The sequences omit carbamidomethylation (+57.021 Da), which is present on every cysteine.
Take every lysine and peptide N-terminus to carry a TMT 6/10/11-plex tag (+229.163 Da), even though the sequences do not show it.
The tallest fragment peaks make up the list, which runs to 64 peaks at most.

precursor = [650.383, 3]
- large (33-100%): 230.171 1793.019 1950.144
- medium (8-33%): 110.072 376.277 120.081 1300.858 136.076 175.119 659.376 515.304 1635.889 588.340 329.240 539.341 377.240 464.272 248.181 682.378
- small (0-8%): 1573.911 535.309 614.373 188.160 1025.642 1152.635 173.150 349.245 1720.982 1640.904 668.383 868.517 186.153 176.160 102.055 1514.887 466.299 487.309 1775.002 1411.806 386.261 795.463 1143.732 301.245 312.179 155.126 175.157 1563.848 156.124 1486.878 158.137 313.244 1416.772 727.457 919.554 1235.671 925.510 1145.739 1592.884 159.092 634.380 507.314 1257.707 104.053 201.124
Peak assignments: [(230.171, "intact tag"), (376.277, "y1"), (120.081, "F immonium"), (136.076, "Y immonium"), (539.341, "y2"), (377.240, "b1"), (464.272, "b2"), (682.378, "b4"), (535.309, "b3"), (1025.642, "y4"), (349.245, "a1"), (668.383, "y3"), (102.055, "E immonium"), (795.463, "b5"), (507.314, "a3")]
Candidates:
  FSAFLEKEYK (confidence 99%)
Molecular formula: C85[13C]12H148N15[15N]3O23
Share of listed intensity explained: 38%
Organism: Homo sapiens
Order not shown by the fragments: none

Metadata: Species: Homo sapiens. Experimental condition: strain: iPSC line with NKX2-1 GFP and SFTPC tdTomato reporters; material: iPSC-derived alveolar epithelial type 2 cells; genotype: doxycycline-inducible KRAS G12D in AAVS1; extract: whole proteome; tmt mix: doxycycline vs vehicle. Proteolysis was carried out with trypsin. Source instrument: Q Exactive HF-X. Processing: isotope clusters collapsed and converted to charge 1; other peaks left as measured.